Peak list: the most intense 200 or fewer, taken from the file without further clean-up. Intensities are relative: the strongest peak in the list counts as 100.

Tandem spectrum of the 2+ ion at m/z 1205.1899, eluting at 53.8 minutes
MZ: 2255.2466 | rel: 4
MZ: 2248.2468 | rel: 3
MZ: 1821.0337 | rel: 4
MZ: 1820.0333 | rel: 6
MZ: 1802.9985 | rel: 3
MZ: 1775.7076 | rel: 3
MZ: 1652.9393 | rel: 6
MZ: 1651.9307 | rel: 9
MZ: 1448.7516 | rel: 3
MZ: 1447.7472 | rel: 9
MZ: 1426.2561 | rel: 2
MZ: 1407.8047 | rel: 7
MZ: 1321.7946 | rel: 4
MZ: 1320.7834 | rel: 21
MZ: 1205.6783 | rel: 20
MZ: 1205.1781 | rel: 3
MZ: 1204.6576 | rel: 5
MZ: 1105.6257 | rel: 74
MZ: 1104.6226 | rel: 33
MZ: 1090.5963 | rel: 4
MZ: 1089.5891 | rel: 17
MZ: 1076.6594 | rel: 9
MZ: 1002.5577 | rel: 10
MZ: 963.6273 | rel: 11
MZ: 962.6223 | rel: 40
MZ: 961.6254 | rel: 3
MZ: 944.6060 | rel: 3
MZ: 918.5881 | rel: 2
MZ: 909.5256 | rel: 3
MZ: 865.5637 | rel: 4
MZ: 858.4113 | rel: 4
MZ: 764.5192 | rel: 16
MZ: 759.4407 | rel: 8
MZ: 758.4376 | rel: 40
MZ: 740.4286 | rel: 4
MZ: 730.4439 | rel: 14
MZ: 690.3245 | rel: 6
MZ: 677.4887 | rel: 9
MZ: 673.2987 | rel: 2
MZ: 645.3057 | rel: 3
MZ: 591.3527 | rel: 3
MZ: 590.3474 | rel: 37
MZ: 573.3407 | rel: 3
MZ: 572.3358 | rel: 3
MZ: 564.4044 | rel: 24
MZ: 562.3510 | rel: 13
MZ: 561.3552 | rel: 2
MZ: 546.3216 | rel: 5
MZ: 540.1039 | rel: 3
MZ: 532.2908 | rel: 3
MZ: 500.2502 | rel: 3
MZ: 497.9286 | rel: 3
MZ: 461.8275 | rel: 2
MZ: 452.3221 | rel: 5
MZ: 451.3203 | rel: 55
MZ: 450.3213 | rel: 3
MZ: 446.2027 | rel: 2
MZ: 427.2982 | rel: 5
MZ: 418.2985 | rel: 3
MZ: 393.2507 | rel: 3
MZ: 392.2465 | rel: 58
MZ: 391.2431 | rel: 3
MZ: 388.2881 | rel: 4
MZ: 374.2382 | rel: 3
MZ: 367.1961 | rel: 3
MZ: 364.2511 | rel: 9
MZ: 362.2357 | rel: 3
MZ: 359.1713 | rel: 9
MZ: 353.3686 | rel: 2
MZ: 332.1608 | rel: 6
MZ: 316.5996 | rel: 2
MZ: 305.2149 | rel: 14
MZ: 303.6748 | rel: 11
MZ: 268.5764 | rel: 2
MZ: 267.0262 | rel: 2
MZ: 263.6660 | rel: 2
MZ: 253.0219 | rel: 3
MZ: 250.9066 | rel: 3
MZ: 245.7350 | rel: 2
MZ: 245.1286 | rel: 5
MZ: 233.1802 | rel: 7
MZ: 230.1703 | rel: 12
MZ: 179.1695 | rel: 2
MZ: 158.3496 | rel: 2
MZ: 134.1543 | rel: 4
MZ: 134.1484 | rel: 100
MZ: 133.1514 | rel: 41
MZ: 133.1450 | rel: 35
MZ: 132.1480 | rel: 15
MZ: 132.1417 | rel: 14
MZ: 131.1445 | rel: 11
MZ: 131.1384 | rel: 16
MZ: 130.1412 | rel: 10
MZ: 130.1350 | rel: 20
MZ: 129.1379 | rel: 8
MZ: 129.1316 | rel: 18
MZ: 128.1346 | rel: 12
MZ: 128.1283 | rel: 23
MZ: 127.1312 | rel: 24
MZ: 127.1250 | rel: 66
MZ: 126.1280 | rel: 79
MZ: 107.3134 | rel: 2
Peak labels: 451.32 (y1); 564.40 (y2); 677.49 (y3); 764.52 (y4); 865.56 (y5); 962.62 (y6); 1076.66 (y7); 1320.78 (y9); 1407.80 (y10); 1651.93 (y12); 1820.03 (y14); 392.25 (b1); 590.35 (b3); 758.44 (b5); 1002.56 (b7); 1089.59 (b8); 1447.75 (b11); 944.61 (y6-H2O); 1803.00 (y14-NH3); 572.34 (b3-H2O); 740.43 (b5-H2O); 364.25 (a1); 562.35 (a3); 730.44 (a5); 245.13 (int. PF); 332.16 (int. PFS); 359.17 (int. PFN); 367.20 (int. PTPA); 446.20 (int. SPFN); 500.25 (int. PAPFS); 690.32 (int. PFSPFN); 305.21 (intact tag); 126.13 (reporter); 127.13 (reporter); 127.13 (reporter); 128.13 (reporter); 128.13 (reporter); 129.13 (reporter); 129.14 (reporter); 130.14 (reporter); 130.14 (reporter); 131.14 (reporter); 131.14 (reporter); 132.14 (reporter); 132.15 (reporter); 133.15 (reporter); 133.15 (reporter); 134.15 (reporter); 134.15 (reporter); 393.25 (b1 13C); 452.32 (y1 13C); 591.35 (b3 13C); 759.44 (b5 13C); 963.63 (y6 13C); 1090.60 (b8 13C); 1321.79 (y9 13C); 1448.75 (b11 13C); 1652.94 (y12 13C); 1821.03 (y14 13C)
Likeliest peptide: [+304.2071]-SPTPAPFSPFNPTSLIK[+304.2071] (high, 99%)
Modified residues: a TMTpro tag on the N-terminus and a TMTpro tag on K17
Molecular formula: C101[13C]14H179N21[15N]4O30
Calculated monoisotopic mass: 2408.3601 Da
Share of listed intensity explained: 79%
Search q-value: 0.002
From protein: ETS-related transcription factor Elf-4 (ELF4, Q99607)
Residues: 641-657
Organism: Homo sapiens
Precursor neutral mass: 2408.365 Da
Order taken from the database: P2-T3, P4-A5, P6-F7, P9-F10

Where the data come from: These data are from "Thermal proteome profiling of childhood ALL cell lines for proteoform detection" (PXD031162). The origin of the sample is Homo sapiens. Thermal proteome profiling of 20 childhood B cell precursor acute lymphoblastic leukemia cell lines was used to detect functional proteoform groups from peptide melting curves and to link proteoform thermal stability to drug sensitivity. Each TMTpro 16-plex set combines eight heating temperatures (41–63 °C) of two cell lines and was deeply fractionated by HiRIEF before LC-MS/MS. The digesting enzyme was trypsin. The fragmentation method was HCD, and the measurements were made on Q Exactive HF.